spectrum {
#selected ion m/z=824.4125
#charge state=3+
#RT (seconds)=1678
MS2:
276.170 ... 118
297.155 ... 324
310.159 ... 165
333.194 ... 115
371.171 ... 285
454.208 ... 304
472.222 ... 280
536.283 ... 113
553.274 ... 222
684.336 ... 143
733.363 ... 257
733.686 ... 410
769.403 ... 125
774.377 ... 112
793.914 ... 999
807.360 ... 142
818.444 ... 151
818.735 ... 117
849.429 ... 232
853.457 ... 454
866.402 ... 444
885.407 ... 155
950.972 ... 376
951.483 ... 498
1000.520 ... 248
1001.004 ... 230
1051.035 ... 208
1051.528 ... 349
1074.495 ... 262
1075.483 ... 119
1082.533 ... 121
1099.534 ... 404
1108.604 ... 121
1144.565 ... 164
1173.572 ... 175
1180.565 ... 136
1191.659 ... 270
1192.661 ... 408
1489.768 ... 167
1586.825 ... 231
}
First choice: SPWTVGEQPPVLEGKPASDYWK (prob. 90%)
Modifications: none; Elemental formula: C115H167N27O34; Calculated mass: 2470.2169 Da; Precursor mass error: -0.5 ppm; Matched intensity: 48%; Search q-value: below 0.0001; Organism: Myxococcus xanthus; Precursor neutral mass: 2470.216 Da; Order taken from the database: S1-W3, G6-Q8, P10-L12, G14-K15, P16-Y20, W21-K22
Assignments: {"333.194": "y2", "371.171": "b3", "454.208": "b4-H2O", "472.222": "b4", "553.274": "b5-H2O", "793.914": "y14++", "818.735": "p-NH3+++", "849.429": "y15-NH3++", "866.402": "y7", "885.407": "b8", "950.972": "y17++", "1000.520": "y18++", "1051.035": "y19++", "1051.528": "y9", "1180.565": "y10", "1489.768": "y13", "1586.825": "y14"}

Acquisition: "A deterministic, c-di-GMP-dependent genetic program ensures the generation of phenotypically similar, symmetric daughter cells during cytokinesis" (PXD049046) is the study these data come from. The biological material was derived from Myxococcus xanthus. Conditions of this sample: material: cells; treatment: biotin 100 µM and cephalexin 35 µg/ml; time: 4 h; medium: 1% CTT liquid medium; extract: streptavidin enrichment of biotinylated proteins, on-bead tryptic digest. Proteins were cut into peptides with trypsin. Instrument used: Orbitrap Exploris 480. Fragmentation used: HCD.